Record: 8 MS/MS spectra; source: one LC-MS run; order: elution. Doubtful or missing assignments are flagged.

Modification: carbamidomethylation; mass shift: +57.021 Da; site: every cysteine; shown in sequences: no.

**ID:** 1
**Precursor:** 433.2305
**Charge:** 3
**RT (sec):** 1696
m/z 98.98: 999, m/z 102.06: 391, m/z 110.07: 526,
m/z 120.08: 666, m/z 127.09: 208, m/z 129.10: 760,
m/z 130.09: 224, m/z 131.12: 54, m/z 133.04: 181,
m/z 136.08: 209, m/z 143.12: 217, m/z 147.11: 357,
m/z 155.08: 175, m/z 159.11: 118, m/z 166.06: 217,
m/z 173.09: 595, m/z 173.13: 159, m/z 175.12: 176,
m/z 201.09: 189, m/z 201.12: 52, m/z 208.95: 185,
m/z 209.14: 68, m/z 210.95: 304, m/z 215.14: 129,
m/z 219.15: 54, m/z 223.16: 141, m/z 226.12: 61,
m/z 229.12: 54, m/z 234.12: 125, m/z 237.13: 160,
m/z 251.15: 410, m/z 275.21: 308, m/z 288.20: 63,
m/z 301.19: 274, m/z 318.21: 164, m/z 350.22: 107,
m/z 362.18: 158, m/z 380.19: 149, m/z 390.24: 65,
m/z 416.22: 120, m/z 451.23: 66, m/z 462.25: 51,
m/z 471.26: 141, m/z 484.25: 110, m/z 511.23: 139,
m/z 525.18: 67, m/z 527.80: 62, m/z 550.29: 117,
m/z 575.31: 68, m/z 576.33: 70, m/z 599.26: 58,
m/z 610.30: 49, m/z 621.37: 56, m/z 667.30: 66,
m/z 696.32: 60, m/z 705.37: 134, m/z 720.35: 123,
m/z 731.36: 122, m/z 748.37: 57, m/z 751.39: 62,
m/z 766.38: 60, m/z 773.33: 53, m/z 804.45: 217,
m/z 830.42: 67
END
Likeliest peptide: [Carbamyl]-AEIHVESVDKK
Match probability: 0.35
Alternatives: AEIHVESVDK[Carbamyl]K (prob. 0.05)
The doubt is over which residue is modified.
Labelled peaks (top candidate): 102.06 E immonium; 110.07 H immonium; 129.10 y1-H2O; 130.09 y1-NH3; 147.11 y1; 275.21 y2; 390.24 y3; 462.25 y8-H2O++; 471.26 y8++; 527.80 y9++; 576.33 y5; 705.37 y6; 804.45 y7

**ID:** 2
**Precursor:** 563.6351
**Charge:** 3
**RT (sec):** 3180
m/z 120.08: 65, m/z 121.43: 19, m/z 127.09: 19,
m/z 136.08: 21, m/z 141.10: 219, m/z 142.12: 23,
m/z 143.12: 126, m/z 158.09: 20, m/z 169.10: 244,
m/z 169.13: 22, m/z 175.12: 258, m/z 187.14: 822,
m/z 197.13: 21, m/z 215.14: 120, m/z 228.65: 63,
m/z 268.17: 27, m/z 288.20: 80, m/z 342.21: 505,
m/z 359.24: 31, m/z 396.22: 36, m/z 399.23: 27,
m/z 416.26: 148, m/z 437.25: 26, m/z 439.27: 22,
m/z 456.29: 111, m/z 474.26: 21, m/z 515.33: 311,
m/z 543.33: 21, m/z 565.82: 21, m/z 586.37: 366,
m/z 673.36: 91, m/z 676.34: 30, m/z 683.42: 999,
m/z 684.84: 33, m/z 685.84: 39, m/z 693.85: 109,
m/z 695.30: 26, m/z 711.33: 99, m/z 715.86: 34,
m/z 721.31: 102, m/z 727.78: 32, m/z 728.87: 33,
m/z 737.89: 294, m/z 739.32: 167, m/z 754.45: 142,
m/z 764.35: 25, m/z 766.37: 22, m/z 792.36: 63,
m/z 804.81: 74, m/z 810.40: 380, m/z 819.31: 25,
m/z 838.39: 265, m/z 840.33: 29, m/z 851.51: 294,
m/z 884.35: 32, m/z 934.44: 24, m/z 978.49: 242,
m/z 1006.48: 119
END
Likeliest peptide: no reliable match

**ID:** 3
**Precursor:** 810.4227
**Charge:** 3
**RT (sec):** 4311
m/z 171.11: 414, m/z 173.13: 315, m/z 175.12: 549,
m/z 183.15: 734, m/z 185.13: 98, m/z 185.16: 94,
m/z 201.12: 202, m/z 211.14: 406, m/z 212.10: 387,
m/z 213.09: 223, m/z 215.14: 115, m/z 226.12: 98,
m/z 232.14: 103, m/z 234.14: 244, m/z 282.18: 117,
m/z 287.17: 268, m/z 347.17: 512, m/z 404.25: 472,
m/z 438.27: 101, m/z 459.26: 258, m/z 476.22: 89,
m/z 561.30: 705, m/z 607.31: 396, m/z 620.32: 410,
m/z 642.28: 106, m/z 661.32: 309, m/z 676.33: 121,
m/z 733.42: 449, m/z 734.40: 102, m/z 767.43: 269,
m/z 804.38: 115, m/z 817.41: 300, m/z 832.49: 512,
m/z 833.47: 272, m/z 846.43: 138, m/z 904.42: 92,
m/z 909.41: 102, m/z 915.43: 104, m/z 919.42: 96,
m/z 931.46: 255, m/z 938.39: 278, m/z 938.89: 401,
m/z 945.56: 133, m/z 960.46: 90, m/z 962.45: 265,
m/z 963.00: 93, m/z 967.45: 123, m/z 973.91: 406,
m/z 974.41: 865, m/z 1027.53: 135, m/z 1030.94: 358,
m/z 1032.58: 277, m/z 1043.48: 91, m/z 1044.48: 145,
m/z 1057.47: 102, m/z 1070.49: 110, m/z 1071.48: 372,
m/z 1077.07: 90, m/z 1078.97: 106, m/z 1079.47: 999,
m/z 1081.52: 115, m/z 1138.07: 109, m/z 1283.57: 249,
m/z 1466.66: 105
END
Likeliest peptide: GPGYEGERPGAPDISIVITDGLSK picked at isotope +1
Match probability: 0.90
Labelled peaks: 212.10 b3; 226.12 int. PGA; 234.14 y2; 404.25 y4; 620.32 y6; 642.28 b13++; 734.40 y15-H2O++; 832.49 y8; 945.56 y9; 1027.53 y20++; 1032.58 y10; 1071.48 b11; 1283.57 b13; 1466.66 b15-NH3

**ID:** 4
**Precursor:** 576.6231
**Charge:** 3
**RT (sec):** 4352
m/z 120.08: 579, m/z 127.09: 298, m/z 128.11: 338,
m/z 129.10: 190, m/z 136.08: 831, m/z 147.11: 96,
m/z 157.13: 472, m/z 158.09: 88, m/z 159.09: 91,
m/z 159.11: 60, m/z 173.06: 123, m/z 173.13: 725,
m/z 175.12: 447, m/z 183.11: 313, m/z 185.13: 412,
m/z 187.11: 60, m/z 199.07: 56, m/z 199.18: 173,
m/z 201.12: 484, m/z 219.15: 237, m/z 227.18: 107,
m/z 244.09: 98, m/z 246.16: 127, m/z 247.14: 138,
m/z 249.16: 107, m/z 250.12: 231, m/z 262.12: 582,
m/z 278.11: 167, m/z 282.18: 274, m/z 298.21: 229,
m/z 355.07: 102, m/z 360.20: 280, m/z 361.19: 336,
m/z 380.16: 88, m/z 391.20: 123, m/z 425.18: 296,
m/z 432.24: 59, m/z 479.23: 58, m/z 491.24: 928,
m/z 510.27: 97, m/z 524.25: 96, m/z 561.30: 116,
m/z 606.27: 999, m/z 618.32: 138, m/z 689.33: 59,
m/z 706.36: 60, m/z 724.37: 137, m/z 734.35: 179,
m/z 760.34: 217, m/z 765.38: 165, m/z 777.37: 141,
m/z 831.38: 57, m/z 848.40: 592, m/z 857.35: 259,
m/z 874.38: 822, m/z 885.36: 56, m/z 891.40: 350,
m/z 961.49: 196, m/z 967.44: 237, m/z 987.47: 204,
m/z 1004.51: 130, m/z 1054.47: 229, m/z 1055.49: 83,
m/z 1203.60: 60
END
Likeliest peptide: VTVFNYINK[Carbamyl]DMNAR
Match probability: 0.90
Labelled peaks: 120.08 F immonium; 136.08 Y immonium; 158.09 y1-NH3; 173.13 a2; 175.12 y1; 183.11 b2-H2O; 201.12 b2; 219.15 int. VF-CO; 246.16 y2; 247.14 int. VF; 250.12 int. NY-CO; 262.12 int. FN; 278.11 int. NY; 282.18 b3-H2O; 360.20 y3; 361.19 int. VFN; 391.20 int. NYI; 425.18 int. FNY; 491.24 y4; 524.25 int. VFNY; 561.30 b5; 606.27 y5; 706.36 b6-H2O; 724.37 b6; 760.34 y6-NH3; 777.37 y6; 874.38 y7-NH3; 891.40 y7; 987.47 y8-NH3

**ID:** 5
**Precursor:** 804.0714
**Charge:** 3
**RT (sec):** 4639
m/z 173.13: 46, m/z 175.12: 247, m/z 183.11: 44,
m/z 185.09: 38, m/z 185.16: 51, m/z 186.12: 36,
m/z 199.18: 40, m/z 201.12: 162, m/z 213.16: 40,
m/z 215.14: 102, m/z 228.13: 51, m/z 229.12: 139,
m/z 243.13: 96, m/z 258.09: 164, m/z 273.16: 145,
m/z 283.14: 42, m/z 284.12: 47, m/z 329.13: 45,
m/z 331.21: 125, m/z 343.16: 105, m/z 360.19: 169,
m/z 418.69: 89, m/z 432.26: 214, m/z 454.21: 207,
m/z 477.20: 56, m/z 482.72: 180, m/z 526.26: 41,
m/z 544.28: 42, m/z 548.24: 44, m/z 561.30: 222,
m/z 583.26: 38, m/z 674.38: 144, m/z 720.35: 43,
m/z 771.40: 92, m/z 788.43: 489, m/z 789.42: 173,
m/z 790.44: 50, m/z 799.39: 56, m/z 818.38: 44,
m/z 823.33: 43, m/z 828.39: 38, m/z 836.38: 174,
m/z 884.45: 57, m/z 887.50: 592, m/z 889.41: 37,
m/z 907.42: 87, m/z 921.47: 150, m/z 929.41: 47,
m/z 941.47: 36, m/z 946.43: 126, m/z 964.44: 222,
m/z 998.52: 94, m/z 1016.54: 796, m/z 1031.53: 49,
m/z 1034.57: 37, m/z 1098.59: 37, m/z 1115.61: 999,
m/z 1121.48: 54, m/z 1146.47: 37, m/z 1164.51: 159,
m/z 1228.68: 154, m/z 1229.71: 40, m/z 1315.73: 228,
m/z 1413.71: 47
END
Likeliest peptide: [Carbamyl]-TKSPSYEAGMSIVEVNLETGVR
Match probability: 0.45
Alternatives: TK[Carbamyl]SPSYEAGMSIVEVNLETGVR (prob. 0.45)
The doubt is over which residue is modified.
Labelled peaks (top candidate): 173.13 int. SI-CO; 175.12 y1; 183.11 int. SI-H2O; 185.09 int. SP; 185.16 int. IV-CO; 201.12 int. SI; 213.16 int. IV; 215.14 int. LE-CO; 228.13 int. NL; 229.12 int. VE; 243.13 int. LE; 273.16 b2; 331.21 y3; 343.16 b3-NH3; 360.19 b3; 418.69 b7++; 432.26 y4; 454.21 b8++; 477.20 int. PSYE; 482.72 b9++; 526.26 b5-H2O; 544.28 b5; 548.24 b10++; 561.30 y5; 674.38 y6; 771.40 y7-NH3; 788.43 y7; 818.38 b7-H2O; 836.38 b7; 887.50 y8; 889.41 b8-H2O; 907.42 b8; 946.43 b9-H2O; 964.44 b9; 998.52 y9-H2O; 1016.54 y9; 1098.59 y10-NH3; 1115.61 y10; 1164.51 b11-H2O; 1228.68 y11; 1315.73 y12

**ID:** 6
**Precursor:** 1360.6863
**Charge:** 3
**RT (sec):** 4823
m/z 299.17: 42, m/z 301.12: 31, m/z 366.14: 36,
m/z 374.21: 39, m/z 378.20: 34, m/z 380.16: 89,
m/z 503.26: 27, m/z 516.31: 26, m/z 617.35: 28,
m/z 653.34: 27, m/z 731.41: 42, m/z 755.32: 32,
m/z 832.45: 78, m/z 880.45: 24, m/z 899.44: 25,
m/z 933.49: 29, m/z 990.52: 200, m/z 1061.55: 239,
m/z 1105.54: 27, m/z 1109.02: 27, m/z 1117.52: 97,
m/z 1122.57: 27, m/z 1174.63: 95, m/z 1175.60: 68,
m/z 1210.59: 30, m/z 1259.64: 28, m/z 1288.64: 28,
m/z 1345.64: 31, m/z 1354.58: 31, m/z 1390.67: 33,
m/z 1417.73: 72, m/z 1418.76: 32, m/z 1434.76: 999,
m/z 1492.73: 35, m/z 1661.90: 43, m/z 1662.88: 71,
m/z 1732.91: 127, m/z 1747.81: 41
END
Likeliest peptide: TYIQFNLNQHMTQQSVDNAIANIPYIAGTTNTGQALK picked at isotope +1
Match probability: 0.95
Labelled peaks: 299.17 int. NAI; 301.12 int. DNA; 374.21 int. IPY; 378.20 b3; 503.26 int. IQFN; 516.31 y5; 617.35 y6; 653.34 b5; 731.41 y7; 832.45 y8; 880.45 b7; 933.49 y9; 990.52 y10; 1061.55 y11; 1105.54 b9-NH3; 1109.02 b19-NH3++; 1117.52 b19++; 1122.57 b9; 1174.63 y12; 1259.64 b10; 1390.67 b11; 1417.73 y14-NH3; 1434.76 y14; 1661.90 y16; 1732.91 y17; 1747.81 b14

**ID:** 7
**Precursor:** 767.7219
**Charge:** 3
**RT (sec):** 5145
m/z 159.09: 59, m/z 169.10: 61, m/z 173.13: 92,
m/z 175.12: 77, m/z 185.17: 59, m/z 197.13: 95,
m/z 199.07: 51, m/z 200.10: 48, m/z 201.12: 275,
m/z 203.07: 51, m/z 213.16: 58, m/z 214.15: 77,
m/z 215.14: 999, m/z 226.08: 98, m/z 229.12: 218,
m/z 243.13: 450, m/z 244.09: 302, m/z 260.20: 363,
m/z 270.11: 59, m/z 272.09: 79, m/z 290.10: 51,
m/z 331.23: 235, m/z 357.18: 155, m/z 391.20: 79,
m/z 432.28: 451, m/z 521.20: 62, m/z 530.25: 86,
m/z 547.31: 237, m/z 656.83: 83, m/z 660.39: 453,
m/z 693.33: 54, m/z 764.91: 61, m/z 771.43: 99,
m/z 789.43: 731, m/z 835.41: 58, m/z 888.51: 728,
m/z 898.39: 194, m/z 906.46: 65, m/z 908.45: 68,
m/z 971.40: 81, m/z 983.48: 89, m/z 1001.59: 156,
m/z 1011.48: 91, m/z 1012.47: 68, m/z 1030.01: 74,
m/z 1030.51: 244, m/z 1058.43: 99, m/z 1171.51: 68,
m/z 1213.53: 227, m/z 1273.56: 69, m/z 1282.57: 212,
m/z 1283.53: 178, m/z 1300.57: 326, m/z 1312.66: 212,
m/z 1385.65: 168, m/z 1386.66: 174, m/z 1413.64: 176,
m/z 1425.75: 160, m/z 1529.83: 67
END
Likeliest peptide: LENENYLISDSLVELDTALK, carrying a sodium ion in place of a proton (+21.982 Da) at an undetermined site
Match probability: 0.90
Labelled peaks: 173.13 int. IS-CO; 185.17 int. LV-CO; 201.12 int. IS; 213.16 int. LV; 215.14 a2; 226.08 int. EN-H2O; 229.12 int. VE; 243.13 b2; 244.09 int. EN; 260.20 y2; 331.23 y3; 357.18 b3; 391.20 int. NYL; 432.28 y4; 547.31 y5; 656.83 y12++; 660.39 y6; 771.43 y7-H2O; 789.43 y7; 888.51 y8; 908.45 y16++; 1001.59 y9; 1030.01 y18++; 1213.53 b10; 1282.57 b11-H2O; 1283.53 b11-NH3; 1300.57 b11; 1312.66 y12; 1385.65 a12; 1386.66 a12 13C; 1413.64 b12; 1425.75 y13

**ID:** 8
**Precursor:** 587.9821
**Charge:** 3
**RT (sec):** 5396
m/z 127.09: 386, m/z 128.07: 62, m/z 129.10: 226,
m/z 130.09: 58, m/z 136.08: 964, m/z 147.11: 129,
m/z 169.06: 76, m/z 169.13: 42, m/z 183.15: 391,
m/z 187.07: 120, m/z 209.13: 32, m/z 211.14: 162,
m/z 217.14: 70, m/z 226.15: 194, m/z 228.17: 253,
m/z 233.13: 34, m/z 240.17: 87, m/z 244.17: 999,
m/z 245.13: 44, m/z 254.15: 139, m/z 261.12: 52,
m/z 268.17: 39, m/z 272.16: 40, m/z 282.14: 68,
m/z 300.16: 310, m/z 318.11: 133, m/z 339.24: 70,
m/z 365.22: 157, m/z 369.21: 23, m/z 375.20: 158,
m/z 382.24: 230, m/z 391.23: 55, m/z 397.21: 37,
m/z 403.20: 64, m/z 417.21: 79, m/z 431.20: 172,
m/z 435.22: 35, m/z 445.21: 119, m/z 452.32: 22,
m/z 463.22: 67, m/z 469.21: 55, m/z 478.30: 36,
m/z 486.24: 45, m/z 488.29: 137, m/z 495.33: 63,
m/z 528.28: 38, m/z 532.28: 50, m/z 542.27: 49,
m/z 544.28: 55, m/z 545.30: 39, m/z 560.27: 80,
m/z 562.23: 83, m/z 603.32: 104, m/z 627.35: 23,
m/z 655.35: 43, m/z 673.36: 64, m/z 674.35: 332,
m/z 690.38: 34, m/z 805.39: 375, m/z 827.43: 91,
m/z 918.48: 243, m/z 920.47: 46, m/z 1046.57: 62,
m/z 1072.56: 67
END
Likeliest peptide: EGIYPIK[Carbamyl]IMADLMPK
Match probability: 0.90
Labelled peaks: 129.10 y1-H2O; 130.09 y1-NH3; 136.08 Y immonium; 147.11 y1; 169.06 b2-H2O; 183.15 int. PI-CO; 187.07 b2; 211.14 int. PI; 217.14 int. IM-CO; 226.15 y2-H2O; 233.13 int. YP-CO; 244.17 y2; 245.13 int. IM; 261.12 int. YP; 272.16 a3; 282.14 b3-H2O; 300.16 b3; 318.11 int. MAD; 375.20 y3; 382.24 int. PIK[Carbamyl]; 403.20 y7++; 431.20 int. IMAD; 435.22 a4; 445.21 b4-H2O; 463.22 b4; 488.29 y4; 495.33 int. PIK[Carbamyl]I; 532.28 a5; 542.27 b5-H2O; 560.27 b5; 603.32 y5; 655.35 b6-H2O; 673.36 b6; 674.35 y6; 805.39 y7; 827.43 b7-NH3; 918.48 y8; 1072.56 y9-NH3

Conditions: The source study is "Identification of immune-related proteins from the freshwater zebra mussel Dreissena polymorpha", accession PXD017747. The sample is from Dreissena polymorpha. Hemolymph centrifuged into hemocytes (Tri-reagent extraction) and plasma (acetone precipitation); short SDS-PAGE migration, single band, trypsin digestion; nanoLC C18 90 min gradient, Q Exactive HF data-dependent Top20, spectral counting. Proteins were subjected to digestion with trypsin. MS instrument: Q Exactive HF.